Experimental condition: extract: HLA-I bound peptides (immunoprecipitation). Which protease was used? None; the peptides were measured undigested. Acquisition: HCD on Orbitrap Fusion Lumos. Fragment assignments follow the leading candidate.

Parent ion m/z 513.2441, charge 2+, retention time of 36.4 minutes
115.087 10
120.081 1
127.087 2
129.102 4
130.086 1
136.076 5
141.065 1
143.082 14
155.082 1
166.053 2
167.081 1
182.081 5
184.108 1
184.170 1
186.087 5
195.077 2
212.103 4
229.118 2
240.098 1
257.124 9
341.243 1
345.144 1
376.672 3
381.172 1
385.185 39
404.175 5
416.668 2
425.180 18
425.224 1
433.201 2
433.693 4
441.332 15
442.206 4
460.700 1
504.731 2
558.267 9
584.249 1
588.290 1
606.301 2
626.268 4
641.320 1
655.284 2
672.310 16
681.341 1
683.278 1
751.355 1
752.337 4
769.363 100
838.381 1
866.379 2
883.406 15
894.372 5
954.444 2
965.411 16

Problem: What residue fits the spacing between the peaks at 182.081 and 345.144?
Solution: Subtraction gives 163.063, which matches the residue mass of tyrosine (Y) (163.063).

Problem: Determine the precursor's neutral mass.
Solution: 1024.474 Da, the result of (m/z minus 1.00728) times 2.

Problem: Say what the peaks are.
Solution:
  115.087 a2
  136.076 Y immonium
  143.082 b2
  182.081 y1
  184.108 int. NP-CO
  186.087 int. AN
  212.103 int. NP
  240.098 b3-NH3
  257.124 b3
  345.144 y2
  376.672 y6-NH3(2+)
  385.185 y6(2+)
  425.224 int. PNGR
  433.693 y7-NH3(2+)
  442.206 y7(2+)
  504.731 parent-NH3(2+)
  558.267 y4
  588.290 int. PNGRY
  655.284 y5-NH3
  672.310 y5
  681.341 b7
  752.337 y6-NH3
  769.363 y6
  866.379 y7-NH3
  883.406 y7
  954.444 y8

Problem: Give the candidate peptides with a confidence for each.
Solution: AANPNGRYY
Certainty: confident, 99%

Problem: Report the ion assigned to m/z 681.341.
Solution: Peak at m/z 681.341, assigned b7: the first 7 residues (AANPNGR), charge 1+.

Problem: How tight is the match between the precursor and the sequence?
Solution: Referenced to the computed m/z of 513.2436, the error is +1.0 ppm.